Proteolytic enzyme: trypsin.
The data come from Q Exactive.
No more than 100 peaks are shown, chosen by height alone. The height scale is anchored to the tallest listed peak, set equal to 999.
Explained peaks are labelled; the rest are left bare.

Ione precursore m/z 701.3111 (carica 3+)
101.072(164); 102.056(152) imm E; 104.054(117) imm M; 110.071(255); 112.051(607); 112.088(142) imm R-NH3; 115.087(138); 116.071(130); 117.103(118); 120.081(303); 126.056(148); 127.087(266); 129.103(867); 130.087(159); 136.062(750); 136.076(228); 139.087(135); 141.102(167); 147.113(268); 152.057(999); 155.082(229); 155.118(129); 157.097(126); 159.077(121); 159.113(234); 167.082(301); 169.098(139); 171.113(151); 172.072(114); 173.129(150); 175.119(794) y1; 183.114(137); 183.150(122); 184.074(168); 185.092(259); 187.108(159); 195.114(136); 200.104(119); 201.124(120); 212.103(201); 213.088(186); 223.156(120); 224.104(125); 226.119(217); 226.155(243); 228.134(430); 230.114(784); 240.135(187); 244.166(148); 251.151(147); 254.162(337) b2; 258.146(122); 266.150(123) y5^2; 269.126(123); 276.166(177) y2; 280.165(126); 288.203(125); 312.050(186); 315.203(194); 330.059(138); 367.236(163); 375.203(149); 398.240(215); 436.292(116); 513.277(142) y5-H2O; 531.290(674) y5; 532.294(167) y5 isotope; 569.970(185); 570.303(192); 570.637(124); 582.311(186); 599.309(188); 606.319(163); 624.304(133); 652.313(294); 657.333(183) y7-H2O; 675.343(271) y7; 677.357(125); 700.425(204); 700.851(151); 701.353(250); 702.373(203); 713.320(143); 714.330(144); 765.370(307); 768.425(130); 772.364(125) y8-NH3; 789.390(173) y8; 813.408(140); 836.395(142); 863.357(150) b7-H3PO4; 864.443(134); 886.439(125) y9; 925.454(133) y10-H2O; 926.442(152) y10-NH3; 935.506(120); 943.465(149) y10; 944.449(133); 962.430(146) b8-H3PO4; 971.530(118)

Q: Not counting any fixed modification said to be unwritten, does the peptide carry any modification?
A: Yes, the peptide carries phosphorylation on S4 and phosphorylation on S7.

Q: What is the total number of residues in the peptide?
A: Length: 19 residues.

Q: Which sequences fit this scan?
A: RPIS(+79.97)MES(+79.97)VVGPNGSPASTR
Confidence: 99%